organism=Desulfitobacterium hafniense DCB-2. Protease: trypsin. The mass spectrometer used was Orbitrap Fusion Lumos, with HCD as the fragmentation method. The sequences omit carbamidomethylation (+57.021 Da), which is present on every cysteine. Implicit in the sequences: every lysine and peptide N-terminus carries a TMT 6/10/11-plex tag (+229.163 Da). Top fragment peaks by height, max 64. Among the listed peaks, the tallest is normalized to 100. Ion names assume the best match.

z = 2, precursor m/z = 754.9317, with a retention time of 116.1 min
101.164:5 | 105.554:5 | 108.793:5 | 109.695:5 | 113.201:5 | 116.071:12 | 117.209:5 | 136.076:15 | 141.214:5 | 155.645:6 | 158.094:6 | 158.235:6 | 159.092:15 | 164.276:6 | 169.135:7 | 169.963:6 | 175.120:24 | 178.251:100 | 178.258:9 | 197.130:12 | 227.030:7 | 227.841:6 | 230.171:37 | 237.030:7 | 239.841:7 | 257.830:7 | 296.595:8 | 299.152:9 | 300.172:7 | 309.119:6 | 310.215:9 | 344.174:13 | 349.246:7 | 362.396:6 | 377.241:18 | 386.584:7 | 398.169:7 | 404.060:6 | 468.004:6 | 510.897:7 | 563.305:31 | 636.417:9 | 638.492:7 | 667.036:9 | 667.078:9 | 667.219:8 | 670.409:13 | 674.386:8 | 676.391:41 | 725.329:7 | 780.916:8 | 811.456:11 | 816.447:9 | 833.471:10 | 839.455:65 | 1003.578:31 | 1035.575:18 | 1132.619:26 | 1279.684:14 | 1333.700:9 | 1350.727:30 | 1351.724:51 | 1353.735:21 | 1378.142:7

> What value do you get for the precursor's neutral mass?
Multiplying (m/z − 1.00728) by 2 gives a neutral mass of 1507.849 Da.

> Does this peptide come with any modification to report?
Modifications to report: none.

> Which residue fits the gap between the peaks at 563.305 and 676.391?
The separation is 113.086, consistent with leucine or isoleucine (L/I) at residue mass 113.084.

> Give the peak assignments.
175.12 is y1 +R; 670.41 is y5; 833.47 is y6 +Y; 1003.58 is y8 +GI; 1132.62 is y9 +E; 377.24 is b1 +F; 563.31 is b3 +EG; 676.39 is b4 +I; 839.46 is b5 +Y; 1035.58 is b7 +PV; 158.09 is y1-NH3; 344.17 is y2-NH3; 816.45 is y6-NH3; 349.25 is a1; 811.46 is a5; 310.22 is internal-PVL; 136.08 is imm Y; 159.09 is imm W; 230.17 is whole tag

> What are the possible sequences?
FEGIYPVLWR, 99%